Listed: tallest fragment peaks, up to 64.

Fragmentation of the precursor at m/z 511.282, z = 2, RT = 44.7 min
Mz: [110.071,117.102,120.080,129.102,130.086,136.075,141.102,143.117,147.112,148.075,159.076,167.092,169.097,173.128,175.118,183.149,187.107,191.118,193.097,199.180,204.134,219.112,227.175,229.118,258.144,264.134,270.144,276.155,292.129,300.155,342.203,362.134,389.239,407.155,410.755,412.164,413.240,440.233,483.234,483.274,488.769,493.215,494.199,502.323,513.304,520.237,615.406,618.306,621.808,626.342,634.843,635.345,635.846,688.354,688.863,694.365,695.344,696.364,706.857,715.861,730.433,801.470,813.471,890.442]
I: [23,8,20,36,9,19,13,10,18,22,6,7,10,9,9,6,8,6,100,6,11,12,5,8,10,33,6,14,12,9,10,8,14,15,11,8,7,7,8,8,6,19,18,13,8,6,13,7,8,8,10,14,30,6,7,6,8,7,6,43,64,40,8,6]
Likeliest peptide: (+57.02)-YADLLLEK
Chance of being right: 85%
Mods: carbamidomethylation on the N-terminus; Intensity explained: 50%; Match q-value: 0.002; From protein: Cell division cycle 5-like protein (CDC5L, Q99459); Location: 788-795; Species: Homo sapiens; Order not shown by the fragments: none
Annotation: 129.10 = y1-H2O | 130.09 = y1-NH3 | 136.08 = Y immonium | 147.11 = y1 | 193.10 = a1 | 199.18 = internal LL-CO | 227.18 = internal LL | 229.12 = internal DL | 258.14 = y2-H2O | 264.13 = a2 | 276.16 = y2 | 292.13 = b2 | 300.16 = internal ADL | 342.20 = internal DLL | 389.24 = y3 | 407.16 = b3 | 413.24 = internal ADLL | 502.32 = y4 | 520.24 = b4 | 615.41 = y5 | 730.43 = y6 | 801.47 = y7

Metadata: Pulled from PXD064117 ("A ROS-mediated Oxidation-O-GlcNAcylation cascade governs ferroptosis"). The sample was obtained from Homo sapiens. The sample: material: immunoprecipitated FOXK2 protein; extract: FOXK2 immunoprecipitation, S-Trap digest. Cleaved with trypsin. Fragmentation by HCD; spectra measured on Orbitrap Fusion Lumos.